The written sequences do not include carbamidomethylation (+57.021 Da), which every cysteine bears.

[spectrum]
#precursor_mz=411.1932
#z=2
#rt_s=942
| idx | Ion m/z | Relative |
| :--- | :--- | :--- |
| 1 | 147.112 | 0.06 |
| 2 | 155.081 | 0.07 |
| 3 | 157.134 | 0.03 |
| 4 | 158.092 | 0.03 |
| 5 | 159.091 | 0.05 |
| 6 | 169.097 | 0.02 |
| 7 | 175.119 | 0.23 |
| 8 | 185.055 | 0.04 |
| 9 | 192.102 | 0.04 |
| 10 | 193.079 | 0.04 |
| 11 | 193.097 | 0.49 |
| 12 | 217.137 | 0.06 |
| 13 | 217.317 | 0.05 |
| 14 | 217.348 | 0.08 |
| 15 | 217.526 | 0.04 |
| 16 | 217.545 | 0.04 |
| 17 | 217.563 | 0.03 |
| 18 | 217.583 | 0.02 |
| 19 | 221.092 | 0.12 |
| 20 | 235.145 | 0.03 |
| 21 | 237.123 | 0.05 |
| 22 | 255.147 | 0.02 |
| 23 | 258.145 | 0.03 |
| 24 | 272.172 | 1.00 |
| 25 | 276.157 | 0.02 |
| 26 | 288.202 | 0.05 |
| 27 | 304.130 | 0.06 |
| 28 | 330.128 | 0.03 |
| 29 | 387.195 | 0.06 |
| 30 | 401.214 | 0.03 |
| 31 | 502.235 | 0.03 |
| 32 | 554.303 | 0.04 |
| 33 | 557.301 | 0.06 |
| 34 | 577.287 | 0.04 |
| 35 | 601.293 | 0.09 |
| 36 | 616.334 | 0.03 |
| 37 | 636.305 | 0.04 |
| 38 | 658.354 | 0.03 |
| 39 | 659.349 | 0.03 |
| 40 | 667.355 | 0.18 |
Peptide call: GYVDDPR - 0.99
Modifications: none; Formula: C35H52N10O13; Calculated mass: 820.3715 Da; Mass error: +0.4 ppm; Protein's organism: Bos taurus
Ion assignments: 272.172 (y2), 193.097 (a2), 175.119 (y1), 221.092 (b2), 601.293 (y5), 387.195 (y3), 158.092 (y1-NH3), 330.128 (internal-VDD), 255.147 (y2-NH3)

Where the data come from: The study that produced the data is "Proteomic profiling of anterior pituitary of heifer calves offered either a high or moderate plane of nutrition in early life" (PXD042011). Sampled organism(s): Bos taurus. Frozen pituitary tissue was bead-homogenised and the protein extracted, then digested with the PreOmics iST kit. Label-free LC-MS/MS used an M-Class UPLC coupled to a Q Exactive HF-X in random order. Proteins were quantified with MaxQuant. Experimental condition: material: anterior pituitary; time: 21 weeks of age. Enzyme used for proteolysis: trypsin. For these spectra the fragmentation method was HCD.